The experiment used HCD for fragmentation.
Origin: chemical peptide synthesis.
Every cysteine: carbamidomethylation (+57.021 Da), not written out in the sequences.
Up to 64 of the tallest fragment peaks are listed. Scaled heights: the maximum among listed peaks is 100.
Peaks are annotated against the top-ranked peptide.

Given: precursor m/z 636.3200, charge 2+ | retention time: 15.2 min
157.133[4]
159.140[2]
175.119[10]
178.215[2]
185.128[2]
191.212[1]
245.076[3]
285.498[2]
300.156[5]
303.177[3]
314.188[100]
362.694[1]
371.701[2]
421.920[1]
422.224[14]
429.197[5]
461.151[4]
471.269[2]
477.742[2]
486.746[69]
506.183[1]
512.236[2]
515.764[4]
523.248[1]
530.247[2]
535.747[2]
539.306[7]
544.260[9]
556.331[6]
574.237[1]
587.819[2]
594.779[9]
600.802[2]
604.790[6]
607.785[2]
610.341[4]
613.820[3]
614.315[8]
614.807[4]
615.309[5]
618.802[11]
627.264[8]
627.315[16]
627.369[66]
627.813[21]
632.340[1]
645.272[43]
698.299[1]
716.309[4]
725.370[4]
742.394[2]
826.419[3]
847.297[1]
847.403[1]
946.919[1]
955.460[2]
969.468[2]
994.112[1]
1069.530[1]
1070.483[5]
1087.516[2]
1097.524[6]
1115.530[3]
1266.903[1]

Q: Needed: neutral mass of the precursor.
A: By the relation M = (m/z − 1.00728) × 2, M is 1270.625 Da.

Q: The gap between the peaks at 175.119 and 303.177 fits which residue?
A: Taking the difference yields 128.058, in agreement with glutamine (Q), residue mass 128.059.

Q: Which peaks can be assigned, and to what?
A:
175.119 y1
303.177 y2
556.331 y4
627.369 y5
314.188 y5^2
742.394 y6
371.701 y6^2
422.224 y7^2
486.746 y8^2
1087.516 y9
544.260 y9^2
600.802 y10^2
185.128 b2
300.156 b3
429.197 b4
530.247 b5
645.272 b6
716.309 b7
969.468 b9
1097.524 b10
539.306 y4-NH3
610.341 y5-NH3
725.370 y6-NH3
362.694 y6-H2O^2
826.419 y7-NH3
955.460 y8-NH3
477.742 y8-H2O^2
1070.483 y9-NH3
535.747 y9-NH3^2
512.236 b5-H2O
627.264 b6-H2O
698.299 b7-H2O
157.133 a2
1069.530 a10
627.315 precursor-H2O^2
627.813 precursor-NH3^2
245.076 DE internal
461.151 DETD internal

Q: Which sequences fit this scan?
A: ALDETDAPRQR, 99%

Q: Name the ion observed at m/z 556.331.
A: Peak m/z 556.331 -> y4: the last 4 residues (PRQR), charge 1+.

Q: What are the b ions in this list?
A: b2, b3, b4, b5, b6, b7, b9 and b10.

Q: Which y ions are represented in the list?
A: y1, y2, y4, y5, y6, y7, y8, y9 and y10.

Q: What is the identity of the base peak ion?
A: Identity of m/z 314.188: y5^2 - the last 5 residues (APRQR), charge 2+.